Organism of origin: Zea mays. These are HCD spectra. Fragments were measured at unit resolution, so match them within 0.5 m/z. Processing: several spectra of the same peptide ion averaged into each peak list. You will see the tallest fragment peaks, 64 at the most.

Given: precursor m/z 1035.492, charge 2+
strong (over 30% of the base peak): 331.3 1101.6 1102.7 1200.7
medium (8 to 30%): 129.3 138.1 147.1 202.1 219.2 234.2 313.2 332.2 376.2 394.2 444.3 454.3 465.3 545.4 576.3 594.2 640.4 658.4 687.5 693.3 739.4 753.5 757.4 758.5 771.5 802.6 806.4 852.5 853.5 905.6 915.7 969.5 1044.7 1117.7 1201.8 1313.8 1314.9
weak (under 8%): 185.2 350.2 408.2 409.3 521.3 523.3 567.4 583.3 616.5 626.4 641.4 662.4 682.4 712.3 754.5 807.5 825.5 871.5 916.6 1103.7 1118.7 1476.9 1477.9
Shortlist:
1. AM(ox)MDEYLVGEIDAATIPSK, probability 0.95
Mods: oxidation on M2 | Molecular formula: C89H144N20O32S2 | Calculated mass: 2068.9697 Da | Intensity explained: 59% | Bond coverage: 17 of 18
Matched peaks: {"y3": 331.3, "y11": 1101.6, "y11 M+1": 1102.7, "y12": 1200.7, "b2": 219.2, "y12 M+1": 1201.8, "y4": 444.3, "y13": 1313.8, "b6": 757.4, "y2": 234.2, "b4": 465.3, "y7": 687.5, "y1": 147.1, "y13 M+1": 1314.9, "y9": 915.7, "y5": 545.4, "b5": 594.2, "y8": 802.6, "b2-NH3": 202.1, "y10": 1044.7, "y3-H2O": 313.2, "b8": 969.5, "b5-H2O": 576.3, "b6 M+1": 758.5, "y6": 616.5, "y14": 1476.9, "b3": 350.2, "y9 M+1": 916.6, "y14 M+1": 1477.9}